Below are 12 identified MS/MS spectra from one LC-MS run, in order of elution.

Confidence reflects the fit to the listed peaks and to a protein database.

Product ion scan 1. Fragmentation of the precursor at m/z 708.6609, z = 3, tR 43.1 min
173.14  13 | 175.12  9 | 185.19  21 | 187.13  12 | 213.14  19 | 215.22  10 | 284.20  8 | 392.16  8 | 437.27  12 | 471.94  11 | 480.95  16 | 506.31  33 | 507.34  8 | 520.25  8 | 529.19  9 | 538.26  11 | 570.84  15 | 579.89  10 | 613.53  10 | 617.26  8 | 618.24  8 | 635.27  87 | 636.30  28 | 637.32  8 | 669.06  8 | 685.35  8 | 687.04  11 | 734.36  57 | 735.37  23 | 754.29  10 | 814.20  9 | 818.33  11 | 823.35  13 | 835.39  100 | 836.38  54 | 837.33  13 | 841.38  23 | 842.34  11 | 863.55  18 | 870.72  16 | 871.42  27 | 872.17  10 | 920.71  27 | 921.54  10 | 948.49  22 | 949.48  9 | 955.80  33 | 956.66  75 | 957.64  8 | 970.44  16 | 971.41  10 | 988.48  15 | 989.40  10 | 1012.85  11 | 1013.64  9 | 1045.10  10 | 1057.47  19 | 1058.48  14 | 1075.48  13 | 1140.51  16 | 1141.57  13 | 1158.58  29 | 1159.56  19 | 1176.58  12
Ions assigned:
835.39,y7
635.27,y5
734.36,y6
836.38,y7+i
506.31,y4
1158.58,b11-H2O
636.30,y5+i
735.37,y6+i
841.38,b8
948.49,y8
1159.56,b11-H2O+i
1057.47,b10-H2O
970.44,b9-H2O
988.48,b9
1058.48,b10-H2O+i
823.35,b8-H2O
1075.48,b10
437.27,b4
187.13,b2
1176.58,b11
842.34,b8+i
687.04,b13-H2O(2+)
538.26,b5 or b10(2+)
989.40,b9+i
579.89,b11-H2O(2+)
754.29,b7
971.41,b9-H2O+i
175.12,y1
949.48,y8+i
392.16,y3
617.26,y5-H2O
507.34,y4+i
520.25,b5-H2O
Best match: ADIHTTDSFSTLTVENCNR
Reliability: 90%
Protein: Titin (TTN, Q8WZ42)
Location: 29329-29347

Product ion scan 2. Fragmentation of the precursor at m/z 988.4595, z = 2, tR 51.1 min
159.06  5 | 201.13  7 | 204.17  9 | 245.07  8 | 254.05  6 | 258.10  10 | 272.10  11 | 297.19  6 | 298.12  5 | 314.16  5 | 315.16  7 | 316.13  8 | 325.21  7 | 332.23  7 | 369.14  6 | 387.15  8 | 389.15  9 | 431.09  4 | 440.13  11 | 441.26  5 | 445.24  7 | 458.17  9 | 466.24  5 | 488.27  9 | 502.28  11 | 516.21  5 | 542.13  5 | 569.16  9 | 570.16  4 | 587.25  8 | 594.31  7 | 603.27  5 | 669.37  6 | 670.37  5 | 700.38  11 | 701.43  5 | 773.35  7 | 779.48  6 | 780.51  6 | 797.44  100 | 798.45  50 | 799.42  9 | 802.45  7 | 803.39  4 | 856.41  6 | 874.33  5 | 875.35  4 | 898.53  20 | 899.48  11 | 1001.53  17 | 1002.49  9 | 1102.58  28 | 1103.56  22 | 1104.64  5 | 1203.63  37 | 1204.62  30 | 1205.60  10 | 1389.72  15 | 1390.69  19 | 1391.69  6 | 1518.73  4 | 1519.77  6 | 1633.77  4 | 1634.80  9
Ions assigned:
797.44,y8
798.45,y8+i
1203.63,y12
1204.62,y12+i
1102.58,y11
1103.56,y11+i
898.53,y9
1001.53,y10
1389.72,y13
440.13,b5-H2O
899.48,y9+i
272.10,b3
700.38,y7
502.28,y5
1002.49,y10+i
204.17,y2
458.17,b5
569.16,b6-H2O
587.25,b6
325.21,b4-H2O
201.13,b2
445.24,y4
773.35,b7
332.23,y3
254.05,b3-H2O
779.48,y8-H2O
856.41,b8-H2O
603.27,y6
701.43,y7+i
874.33,b8
159.06,immonium W
314.16,y3-H2O
1518.73,y14
1633.77,y15
570.16,b6-H2O+i
Best match: EAAADEWTTCTPPTGLQGK
Reliability: 90%
Protein: Titin (TTN, Q8WZ42)
Location: 25970-25988

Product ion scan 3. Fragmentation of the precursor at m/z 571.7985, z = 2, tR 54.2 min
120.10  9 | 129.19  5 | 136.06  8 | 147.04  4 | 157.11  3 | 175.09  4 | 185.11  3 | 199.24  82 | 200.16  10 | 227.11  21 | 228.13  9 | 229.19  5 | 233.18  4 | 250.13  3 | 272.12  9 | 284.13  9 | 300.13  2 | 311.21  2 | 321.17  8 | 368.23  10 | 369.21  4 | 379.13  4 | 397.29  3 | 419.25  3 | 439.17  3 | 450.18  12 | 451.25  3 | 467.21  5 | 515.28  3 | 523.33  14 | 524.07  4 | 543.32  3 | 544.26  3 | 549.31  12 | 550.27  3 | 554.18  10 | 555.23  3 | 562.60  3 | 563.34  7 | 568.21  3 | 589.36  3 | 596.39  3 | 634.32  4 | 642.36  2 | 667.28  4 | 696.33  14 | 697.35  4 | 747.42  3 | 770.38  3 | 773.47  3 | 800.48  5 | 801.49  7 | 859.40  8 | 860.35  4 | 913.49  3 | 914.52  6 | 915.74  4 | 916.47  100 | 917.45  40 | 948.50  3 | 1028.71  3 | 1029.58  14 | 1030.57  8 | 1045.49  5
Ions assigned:
916.47,y8
199.24,a2
917.45,y8+i
227.11,b2
1029.58,y9
696.33,y6
549.31,y5
450.18,y4
120.10,immonium F
284.13,b3
321.17,y3
1030.57,y9+i
859.40,y7
136.06,immonium Y
129.19,y1-H2O
233.18,y2-NH3
697.35,y6+i
860.35,y7+i
147.04,y1
515.28,y9(2+)
451.25,y4+i
419.25,a4
550.27,y5+i
250.13,y2
Best match: IIGYFVEACK
Reliability: 90%
Protein: Titin (TTN, Q8WZ42)
Location: 20148-20157

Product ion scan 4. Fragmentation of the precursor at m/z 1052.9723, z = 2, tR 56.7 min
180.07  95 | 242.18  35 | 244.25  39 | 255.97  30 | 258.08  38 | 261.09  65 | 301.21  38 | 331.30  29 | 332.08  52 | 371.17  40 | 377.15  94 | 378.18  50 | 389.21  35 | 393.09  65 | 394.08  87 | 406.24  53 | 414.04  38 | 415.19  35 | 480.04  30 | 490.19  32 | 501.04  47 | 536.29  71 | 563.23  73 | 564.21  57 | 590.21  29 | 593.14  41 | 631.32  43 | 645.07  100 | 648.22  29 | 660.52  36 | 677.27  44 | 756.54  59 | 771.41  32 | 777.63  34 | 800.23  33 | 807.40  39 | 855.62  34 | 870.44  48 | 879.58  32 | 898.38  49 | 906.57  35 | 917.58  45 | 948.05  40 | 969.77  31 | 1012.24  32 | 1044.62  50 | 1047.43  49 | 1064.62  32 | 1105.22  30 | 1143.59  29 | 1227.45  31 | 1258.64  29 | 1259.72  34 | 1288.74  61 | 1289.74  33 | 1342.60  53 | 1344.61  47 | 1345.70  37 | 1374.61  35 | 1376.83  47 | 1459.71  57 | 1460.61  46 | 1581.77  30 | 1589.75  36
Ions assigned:
393.09,y3
261.09,b2
756.54,y6
1459.71,y13
332.08,b3
870.44,y7
1344.61,y12
1460.61,y13+i
593.14,y5
371.17,b4-H2O
1345.70,y12+i
389.21,b4
1105.22,b11-NH3
1143.59,y10
Best match: LM[+15.9949]AGQEDSNGCINYEAFVK
Reliability: 90%

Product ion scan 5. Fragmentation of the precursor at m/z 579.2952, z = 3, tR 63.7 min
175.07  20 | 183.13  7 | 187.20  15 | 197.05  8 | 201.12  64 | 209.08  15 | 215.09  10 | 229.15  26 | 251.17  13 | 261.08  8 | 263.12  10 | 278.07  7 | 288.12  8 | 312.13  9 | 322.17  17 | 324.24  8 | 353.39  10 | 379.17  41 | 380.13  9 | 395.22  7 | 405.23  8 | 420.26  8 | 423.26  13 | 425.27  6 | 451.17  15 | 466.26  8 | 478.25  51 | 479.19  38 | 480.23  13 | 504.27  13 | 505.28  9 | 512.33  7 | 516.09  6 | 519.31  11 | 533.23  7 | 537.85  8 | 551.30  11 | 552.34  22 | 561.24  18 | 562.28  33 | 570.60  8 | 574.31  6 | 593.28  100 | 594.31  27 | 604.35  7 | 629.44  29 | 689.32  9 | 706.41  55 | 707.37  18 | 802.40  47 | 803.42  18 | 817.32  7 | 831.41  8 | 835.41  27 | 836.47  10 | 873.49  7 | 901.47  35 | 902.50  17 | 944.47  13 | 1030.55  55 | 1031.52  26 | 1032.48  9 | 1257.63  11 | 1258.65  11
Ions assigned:
593.28,y5
201.12,a2
706.41,y6
1030.55,b9
478.25,y4
802.40,b7
379.17,y3
901.47,b8
629.44,y11(2+)
835.41,y7
594.31,y5+i
1031.52,b9+i
229.15,b2
175.07,y1
803.42,b7+i
707.37,y6+i
902.50,b8+i
451.17,b8(2+) or a4
1258.65,b11
1257.63,y11
836.47,y7+i
380.13,y3+i
261.08,y2-NH3
324.24,b3-H2O
873.49,a8
817.32,y7-H2O
278.07,y2
516.09,b9(2+)
Best match: DILHPPEVELDVTCR
Reliability: 90%
Protein: Titin (TTN, Q8WZ42)
Location: 18828-18842

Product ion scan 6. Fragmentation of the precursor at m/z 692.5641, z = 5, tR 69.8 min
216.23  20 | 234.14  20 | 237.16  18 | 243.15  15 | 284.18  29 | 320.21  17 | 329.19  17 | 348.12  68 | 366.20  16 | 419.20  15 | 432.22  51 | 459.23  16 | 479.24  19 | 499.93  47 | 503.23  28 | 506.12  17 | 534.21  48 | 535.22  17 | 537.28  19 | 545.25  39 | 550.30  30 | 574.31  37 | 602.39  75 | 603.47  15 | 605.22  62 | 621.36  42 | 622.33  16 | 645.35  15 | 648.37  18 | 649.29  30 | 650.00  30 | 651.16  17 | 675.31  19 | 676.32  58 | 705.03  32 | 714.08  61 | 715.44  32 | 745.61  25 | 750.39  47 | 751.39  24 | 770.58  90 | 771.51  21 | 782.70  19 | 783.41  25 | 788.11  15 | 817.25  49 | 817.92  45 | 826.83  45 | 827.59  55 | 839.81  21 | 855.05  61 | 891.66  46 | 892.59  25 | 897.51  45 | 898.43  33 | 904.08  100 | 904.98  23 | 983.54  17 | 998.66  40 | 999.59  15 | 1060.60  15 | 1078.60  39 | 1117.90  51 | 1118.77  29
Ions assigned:
904.08,b16(2+) or y24(3+)
770.58,y14(2+)
714.08,y13(2+)
855.05,y23(3+)
1117.90,y20(2+)
817.25,y22(3+)
750.39,b7
891.66,y16(2+)
897.51,b8
826.83,y15(2+)
621.36,b6
550.30,b5
745.61,y20(3+)
783.41,y7
751.39,b7+i
839.81,b15(2+)
234.14,y2
216.23,y2-H2O
479.24,b4
537.28,y5
237.16,b2
983.54,y9
329.19,y3-H2O
506.12,b9(2+)
366.20,b3
622.33,b6+i
Best match: VHELAAEFISKPQNLEILEGEKAEFVCSISK
Reliability: 90%
Protein: Titin (TTN, Q8WZ42)
Location: 13474-13504

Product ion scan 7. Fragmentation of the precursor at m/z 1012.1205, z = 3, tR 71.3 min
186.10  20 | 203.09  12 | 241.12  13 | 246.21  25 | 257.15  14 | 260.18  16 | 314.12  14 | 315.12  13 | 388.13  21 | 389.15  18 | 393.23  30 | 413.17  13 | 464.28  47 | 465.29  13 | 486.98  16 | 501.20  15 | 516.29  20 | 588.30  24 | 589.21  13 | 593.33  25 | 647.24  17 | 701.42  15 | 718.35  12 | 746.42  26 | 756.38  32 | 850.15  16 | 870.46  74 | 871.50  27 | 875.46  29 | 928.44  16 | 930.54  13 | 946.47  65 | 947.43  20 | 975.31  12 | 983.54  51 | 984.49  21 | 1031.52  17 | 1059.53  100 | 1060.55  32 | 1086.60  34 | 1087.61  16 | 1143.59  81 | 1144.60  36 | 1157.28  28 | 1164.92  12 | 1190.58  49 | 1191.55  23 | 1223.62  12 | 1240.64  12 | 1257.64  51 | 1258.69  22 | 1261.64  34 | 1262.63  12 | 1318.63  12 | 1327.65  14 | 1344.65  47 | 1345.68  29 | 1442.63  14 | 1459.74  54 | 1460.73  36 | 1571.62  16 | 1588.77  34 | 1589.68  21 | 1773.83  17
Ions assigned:
1059.53,b9
1143.59,y10
870.46,y7
946.47,b8 or b17(2+)
1459.74,y13
1257.64,y11
983.54,y8
1190.58,b10
1344.65,y12
464.28,y4
1460.73,y13+i
1144.60,y10+i
1086.60,y9
1588.77,y14
1261.64,b11
1060.55,b9+i
756.38,y6
393.23,y3
1345.68,y12+i
875.46,b7
871.50,y7+i
746.42,b6
246.21,y2
593.33,y5
1191.55,b10+i
1258.69,y11+i
984.49,y8+i
1589.68,y14+i
1773.83,y16
1031.52,a9
647.24,b5
928.44,b8-H2O
850.15,y15-H2O(2+)
1087.61,y9+i
260.18,b2
501.20,b4-NH3
1442.63,y13-NH3
1327.65,y12-NH3
465.29,y4+i
975.31,b18(2+)
1262.63,b11+i
1318.63,b12
718.35,a6
1240.64,y11-NH3
Best match: MKEEEVEALMAGQEDSNGCINYEAFVK
Reliability: 90%
Protein: Myosin light chain 1/3, skeletal muscle isoform (MYL1, P05976)
Location: 163-189

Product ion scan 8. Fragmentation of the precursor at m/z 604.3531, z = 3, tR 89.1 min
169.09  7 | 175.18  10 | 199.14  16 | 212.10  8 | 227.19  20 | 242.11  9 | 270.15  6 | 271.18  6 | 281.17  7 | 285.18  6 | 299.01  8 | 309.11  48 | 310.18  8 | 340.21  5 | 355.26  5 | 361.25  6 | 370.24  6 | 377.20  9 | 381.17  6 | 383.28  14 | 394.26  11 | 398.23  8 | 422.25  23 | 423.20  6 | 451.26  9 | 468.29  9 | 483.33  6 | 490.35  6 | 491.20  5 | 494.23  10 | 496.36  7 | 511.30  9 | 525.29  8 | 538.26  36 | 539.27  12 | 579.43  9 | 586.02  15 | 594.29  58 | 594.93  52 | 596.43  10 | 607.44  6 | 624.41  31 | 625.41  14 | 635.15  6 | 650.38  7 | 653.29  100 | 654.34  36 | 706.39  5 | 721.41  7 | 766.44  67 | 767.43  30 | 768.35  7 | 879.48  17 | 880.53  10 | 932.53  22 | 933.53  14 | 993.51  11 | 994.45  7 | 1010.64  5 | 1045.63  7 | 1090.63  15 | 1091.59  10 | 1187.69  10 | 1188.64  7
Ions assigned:
653.29,y5
766.44,y6
594.29,y10(2+)
538.26,y4
654.34,y5+i
624.41,b6
767.43,y6+i
932.53,b9
227.19,b2
879.48,y7
199.14,a2
1090.63,y9
625.41,b6+i
933.53,b9+i
539.27,y4+i
993.51,y8
596.43,a6
175.18,y1
1187.69,y10
1091.59,y9+i
880.53,y7+i
468.29,b4
451.26,y3
525.29,b5
1045.63,b10
994.45,y8+i
721.41,b7
1188.64,y10+i
607.44,b6-NH3
340.21,b3
Best match: LLLQGVPPNIIDSYLR
Reliability: 99%
Elemental formula: C84H139N21O23
Calculated mass: 1810.0353 Da
Backbone bonds with an ion: 13 of 15
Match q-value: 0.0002
Protein: Isoform 7 of Myosin-binding protein C, slow-type (MYBPC1, Q00872-7)
Location: 1114-1129

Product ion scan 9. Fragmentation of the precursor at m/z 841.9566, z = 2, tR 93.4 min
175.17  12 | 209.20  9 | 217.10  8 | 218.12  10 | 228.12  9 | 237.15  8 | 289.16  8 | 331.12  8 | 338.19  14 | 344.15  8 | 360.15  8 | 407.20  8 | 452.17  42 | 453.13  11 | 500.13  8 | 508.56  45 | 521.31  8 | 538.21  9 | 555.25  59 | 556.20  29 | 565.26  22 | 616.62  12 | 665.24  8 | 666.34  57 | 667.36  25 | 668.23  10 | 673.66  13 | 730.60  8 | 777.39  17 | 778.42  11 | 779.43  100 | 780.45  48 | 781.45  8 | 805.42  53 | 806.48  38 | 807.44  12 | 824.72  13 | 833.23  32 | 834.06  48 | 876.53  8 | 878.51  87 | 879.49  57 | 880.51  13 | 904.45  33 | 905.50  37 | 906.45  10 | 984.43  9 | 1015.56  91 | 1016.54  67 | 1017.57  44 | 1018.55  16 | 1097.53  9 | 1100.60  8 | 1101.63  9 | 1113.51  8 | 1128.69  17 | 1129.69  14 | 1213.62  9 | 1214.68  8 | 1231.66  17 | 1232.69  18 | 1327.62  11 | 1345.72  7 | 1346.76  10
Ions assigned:
779.43,y6
1015.56,y8
878.51,y7
1016.54,y8+i
555.25,b5
879.49,y7+i
666.34,y5
805.42,b7
780.45,y6+i
508.56,y8(2+)
452.17,y3
904.45,b8
833.23,prec-H2O(2+)
556.20,b5+i
667.36,y5+i
565.26,y4
1231.66,y10 or b11
1128.69,y9
777.39,a7 or y13-H2O(2+)
338.19,b3
1129.69,y9+i
616.62,y10(2+) or b11(2+)
175.17,y1
453.13,y3+i
1327.62,y11-H2O
1213.62,b11-H2O or y10-H2O
538.21,b5-NH3
1101.63,b10-NH3
1100.60,b10-H2O
289.16,y2
1345.72,y11
Best match: [-17.0265]-QLLNCLHVITLYNR
Reliability: 90%

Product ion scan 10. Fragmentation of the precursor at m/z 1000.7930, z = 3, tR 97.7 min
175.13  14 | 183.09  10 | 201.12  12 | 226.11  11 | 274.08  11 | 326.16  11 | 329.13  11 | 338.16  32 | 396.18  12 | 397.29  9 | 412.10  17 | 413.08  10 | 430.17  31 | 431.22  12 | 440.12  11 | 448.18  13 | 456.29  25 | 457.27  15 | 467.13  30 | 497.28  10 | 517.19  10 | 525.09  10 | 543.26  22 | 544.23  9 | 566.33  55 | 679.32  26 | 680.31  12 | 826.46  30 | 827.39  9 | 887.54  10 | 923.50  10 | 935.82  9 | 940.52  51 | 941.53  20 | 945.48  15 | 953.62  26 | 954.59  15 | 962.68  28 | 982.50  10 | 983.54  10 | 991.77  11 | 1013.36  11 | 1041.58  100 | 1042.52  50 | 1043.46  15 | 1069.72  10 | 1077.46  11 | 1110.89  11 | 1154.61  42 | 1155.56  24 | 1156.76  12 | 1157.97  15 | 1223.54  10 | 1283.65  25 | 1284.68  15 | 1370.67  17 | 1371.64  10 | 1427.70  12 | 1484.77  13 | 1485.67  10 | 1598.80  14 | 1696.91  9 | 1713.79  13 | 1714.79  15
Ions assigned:
1041.58,y8
566.33,y4
940.52,y7
1042.52,y8+i
1154.61,y9
338.16,y2
430.17,b4-H2O
826.46,y6
467.13,y3
962.68,y17(2+)
953.62,y17-H2O(2+)
679.32,y5
1283.65,y10
1155.56,y9+i
543.26,b5-H2O
941.53,y7+i
1370.67,y11
1714.79,y15+i
1284.68,y10+i
1598.80,y14
175.13,y1
1484.77,y13
448.18,b4
1713.79,y15
680.31,y5+i
431.22,b4-H2O+i
1427.70,y12
226.11,b2-H2O
329.13,b3-H2O
1077.46,b9
1485.67,y13+i
1371.64,y11+i
923.50,y7-NH3
827.39,y6+i
Best match: ENCTISWENPLDNGGSEITNFIVEYR
Reliability: 90%
Protein: Titin (TTN, Q8WZ42)
Location: 18943-18968

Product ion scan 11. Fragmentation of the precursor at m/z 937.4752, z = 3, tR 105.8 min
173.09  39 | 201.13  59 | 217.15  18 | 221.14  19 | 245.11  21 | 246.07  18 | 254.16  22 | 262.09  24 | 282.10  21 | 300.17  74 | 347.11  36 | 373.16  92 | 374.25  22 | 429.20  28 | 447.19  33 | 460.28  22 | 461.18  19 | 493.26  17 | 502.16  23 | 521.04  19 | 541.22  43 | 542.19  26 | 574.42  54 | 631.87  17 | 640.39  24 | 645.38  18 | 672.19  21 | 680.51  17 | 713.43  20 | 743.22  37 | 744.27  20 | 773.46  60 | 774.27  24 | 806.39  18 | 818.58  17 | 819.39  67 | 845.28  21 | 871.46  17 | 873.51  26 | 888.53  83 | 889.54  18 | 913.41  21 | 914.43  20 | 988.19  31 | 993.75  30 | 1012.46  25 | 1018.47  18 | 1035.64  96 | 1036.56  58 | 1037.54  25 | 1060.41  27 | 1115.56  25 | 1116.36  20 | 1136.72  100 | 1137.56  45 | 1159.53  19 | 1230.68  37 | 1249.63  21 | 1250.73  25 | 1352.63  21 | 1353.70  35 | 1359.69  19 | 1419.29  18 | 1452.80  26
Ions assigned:
1136.72,y10
1035.64,y9
888.53,y8
300.17,b3
819.39,b7
773.46,y7
201.13,b2
1036.56,y9+i
574.42,y5
1137.56,y10+i
173.09,a2
1230.68,b12
347.11,y3
447.19,b4
429.20,b4-H2O
1060.41,b10 or y20(2+)
774.27,y7+i
460.28,y4
282.10,b3-H2O
1249.63,y11
1352.63,y12
1359.69,b13
1159.53,b11
1018.47,y9-NH3
645.38,y6
889.54,y8+i
871.46,y8-NH3
680.51,b13(2+)
Best match: EAVFPFQPGSVAEVCITFDQANLTVK
Reliability: 90%
Protein: Galectin-1 (LGALS1, P09382)
Location: 75-100

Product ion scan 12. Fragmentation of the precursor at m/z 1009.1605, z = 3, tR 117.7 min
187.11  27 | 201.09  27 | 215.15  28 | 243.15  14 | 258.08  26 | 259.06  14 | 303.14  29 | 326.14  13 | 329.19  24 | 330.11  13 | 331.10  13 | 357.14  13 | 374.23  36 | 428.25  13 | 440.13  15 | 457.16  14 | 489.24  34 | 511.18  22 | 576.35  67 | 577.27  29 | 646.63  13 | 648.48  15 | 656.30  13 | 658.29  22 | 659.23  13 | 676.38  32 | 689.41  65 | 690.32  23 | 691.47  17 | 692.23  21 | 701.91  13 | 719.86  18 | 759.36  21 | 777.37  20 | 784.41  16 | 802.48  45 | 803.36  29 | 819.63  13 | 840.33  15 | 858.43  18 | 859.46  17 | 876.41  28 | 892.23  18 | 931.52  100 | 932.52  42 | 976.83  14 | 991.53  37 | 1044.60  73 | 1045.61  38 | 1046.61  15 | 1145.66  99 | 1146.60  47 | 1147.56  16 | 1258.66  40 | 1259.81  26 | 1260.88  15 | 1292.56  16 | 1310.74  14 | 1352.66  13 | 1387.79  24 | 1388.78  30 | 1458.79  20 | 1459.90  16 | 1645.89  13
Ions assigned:
931.52,y9
1145.66,y11
1044.60,y10
576.35,y6
689.41,y7
1146.60,y11+i
802.48,y8
932.52,y9+i
1258.66,y12
1045.61,y10+i
991.53,b10 or b20(2+)
374.23,y4
489.24,y5
676.38,b7
577.27,y6+i
303.14,y3
803.36,y8+i
876.41,b9
258.08,a3
1259.81,y12+i
329.19,a4
1387.79,y13
690.32,y7+i
511.18,b6-H2O
658.29,b7-H2O
759.36,b8-H2O
777.37,b8
1458.79,y14
719.86,b15(2+)
858.43,y17(2+) or b9-H2O
784.41,b16(2+) or y8-H2O
1292.56,b13-H2O
1459.90,y14+i
357.14,b4
428.25,b5
Best match: VGEAATFTVDCSEAGEAELTIEILSDAGVK
Reliability: 90%
Protein: Filamin-C (FLNC, Q14315)
Location: 1170-1199

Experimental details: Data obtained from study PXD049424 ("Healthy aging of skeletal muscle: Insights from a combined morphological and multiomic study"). Biological source: Homo sapiens. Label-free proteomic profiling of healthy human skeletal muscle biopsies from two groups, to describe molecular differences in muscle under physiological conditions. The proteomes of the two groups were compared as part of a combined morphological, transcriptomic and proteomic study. Recorded for this sample: material: skeletal muscle biopsy; clinical group: healthy (no neuromuscular disorder); extract: whole tissue protein lysate, tryptic digest. Digestion was done with trypsin. Measured on Orbitrap Fusion Lumos (HCD). Expect fragment mass errors of up to 0.5 m/z.